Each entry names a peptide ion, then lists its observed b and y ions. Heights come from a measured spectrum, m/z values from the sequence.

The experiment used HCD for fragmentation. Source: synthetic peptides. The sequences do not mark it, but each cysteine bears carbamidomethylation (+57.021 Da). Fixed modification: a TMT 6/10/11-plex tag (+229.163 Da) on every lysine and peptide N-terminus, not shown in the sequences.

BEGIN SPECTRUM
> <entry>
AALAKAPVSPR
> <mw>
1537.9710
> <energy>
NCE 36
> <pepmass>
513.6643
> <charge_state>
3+
MZ|Abund|assignment
175.119|34.0|y1
272.172|15.0|y2
278.166|1.0|y5++
301.207|22.0|b1
359.204|8.0|y3
372.244|19.0|b2
457.315|54.0|b5++
458.272|2.0|y4
485.328|18.0|b3
492.834|100.0|b6++
527.832|15.0|y8++
541.360|9.0|b7++
555.325|36.0|y5
556.366|11.0|b4
584.374|16.0|y9++
590.895|54.0|b8++
619.893|38.0|y10++
626.362|18.0|y6
634.411|62.0|b9++
682.937|19.0|b10++
913.624|2.0|b5
983.620|4.0|y7
984.661|4.0|b6
1054.657|5.0|y8
1167.741|1.0|y9
END SPECTRUM

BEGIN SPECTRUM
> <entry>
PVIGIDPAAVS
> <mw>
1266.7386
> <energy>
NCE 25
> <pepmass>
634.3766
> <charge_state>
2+
MZ|Abund|assignment
205.118|42.5|y2
276.155|5.0|y3
426.291|10.0|b2
444.245|15.0|y5
539.375|12.5|b3
559.272|2.5|y6
596.397|5.0|b4
709.481|32.5|b5
824.508|100.0|b6
992.598|22.5|b8
1063.635|90.0|b9
END SPECTRUM

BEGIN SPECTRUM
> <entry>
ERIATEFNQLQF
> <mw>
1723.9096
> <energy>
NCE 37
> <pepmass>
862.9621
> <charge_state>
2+
MZ|Abund|assignment
166.086|7.0|y1
294.145|5.0|y2
359.213|4.0|b1
407.229|1.0|y3
465.266|18.0|b6++
515.314|7.0|b2
538.801|12.0|b7++
595.822|55.0|b8++
659.851|100.0|b9++
699.435|3.0|b4
716.393|22.0|b10++
780.423|11.0|b11++
800.483|3.0|b5
929.525|22.0|b6
1076.594|12.0|b7
1190.637|41.0|b8
1318.695|25.0|b9
1431.779|7.0|b10
END SPECTRUM

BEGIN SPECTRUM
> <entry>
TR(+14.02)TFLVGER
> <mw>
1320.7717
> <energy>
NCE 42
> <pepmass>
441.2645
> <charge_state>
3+
MZ|Abund|assignment
175.119|100.0|y1
181.095|2.0|y3++
251.171|18.0|b2++
301.695|8.0|b3++
304.162|5.0|y2
331.218|15.0|b1
361.183|54.0|y3
375.229|21.0|b4++
431.771|29.0|b5++
460.251|66.0|y4
481.305|9.0|b6++
509.816|11.0|b7++
573.336|42.0|y5
574.337|21.0|b8++
720.404|26.0|y6
749.451|4.0|b4
821.452|20.0|y7
862.535|8.0|b5
END SPECTRUM

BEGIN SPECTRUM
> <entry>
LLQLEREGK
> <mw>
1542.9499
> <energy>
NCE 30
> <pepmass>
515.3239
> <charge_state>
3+
MZ|Abund|assignment
343.254|32.0|b1
359.724|100.0|y4++
376.276|32.0|y1
433.297|78.0|y2
456.338|35.0|b2
480.787|6.0|y6++
491.816|63.0|b6++
544.817|27.0|y7++
556.337|21.0|b7++
562.340|86.0|y3
584.397|90.0|b3
601.359|69.0|y8++
697.481|59.0|b4
826.524|66.0|b5
END SPECTRUM